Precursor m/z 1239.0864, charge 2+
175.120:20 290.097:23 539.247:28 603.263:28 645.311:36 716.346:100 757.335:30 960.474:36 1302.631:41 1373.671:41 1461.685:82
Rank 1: ATSSDLAEIESALNDMIANNQNR
Probability: 90%
Chemical formula: C99H165N31O41S
Calculated monoisotopic mass: 2476.1500 Da
Matched intensity: 65%
Bonds covered: 6 of 22
Ion assignments: 716.346 y_6, 1373.671 y_12, 1302.631 y_11, 960.474 y_8, 645.311 y_5, 757.335 b_8-H2O, 175.120 y_1

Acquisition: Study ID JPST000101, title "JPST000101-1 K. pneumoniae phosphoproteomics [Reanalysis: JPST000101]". Organism: Klebsiella pneumoniae. Recorded for this sample: extract: phosphopeptide enrichment. Protein digestion was performed with trypsin. MS instrument: TripleTOF 5600.